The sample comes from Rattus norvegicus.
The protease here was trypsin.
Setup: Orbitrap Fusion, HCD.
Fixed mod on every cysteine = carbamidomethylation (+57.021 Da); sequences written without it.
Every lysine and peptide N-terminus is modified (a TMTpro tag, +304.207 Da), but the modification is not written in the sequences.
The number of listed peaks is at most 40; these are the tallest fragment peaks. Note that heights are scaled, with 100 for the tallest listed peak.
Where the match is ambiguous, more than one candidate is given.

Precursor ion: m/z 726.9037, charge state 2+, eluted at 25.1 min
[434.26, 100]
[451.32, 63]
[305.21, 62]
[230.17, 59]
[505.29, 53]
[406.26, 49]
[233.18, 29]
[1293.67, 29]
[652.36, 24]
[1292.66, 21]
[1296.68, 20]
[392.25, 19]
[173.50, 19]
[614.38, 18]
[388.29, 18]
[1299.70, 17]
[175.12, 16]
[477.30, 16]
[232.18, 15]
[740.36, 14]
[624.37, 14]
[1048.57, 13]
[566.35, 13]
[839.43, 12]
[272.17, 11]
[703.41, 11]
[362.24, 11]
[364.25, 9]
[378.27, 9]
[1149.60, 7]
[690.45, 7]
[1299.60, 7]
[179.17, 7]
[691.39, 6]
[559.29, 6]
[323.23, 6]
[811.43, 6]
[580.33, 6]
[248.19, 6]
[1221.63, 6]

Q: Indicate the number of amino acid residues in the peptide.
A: 7 residues long.

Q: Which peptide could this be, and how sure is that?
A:
1. SSTCVYK 0.95

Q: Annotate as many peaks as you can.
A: 305.21 [whole tag] | 364.25 [a1] | 392.25 [b1] | 451.32 [y1] | 580.33 [b3] | 614.38 [y2] | 740.36 [b4] | 811.43 [a5] | 839.43 [b5]

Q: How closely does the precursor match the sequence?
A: The computed m/z is 726.9042; the error is therefore -0.8 ppm.

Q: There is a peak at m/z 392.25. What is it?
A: m/z 392.25 is b1: the first residue (S), charge 1+.

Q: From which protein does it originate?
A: E3 ubiquitin-protein ligase RNF123 (Rnf123, D3ZXK7), residues 124 to 130; it is shared, with other genes numbering 3.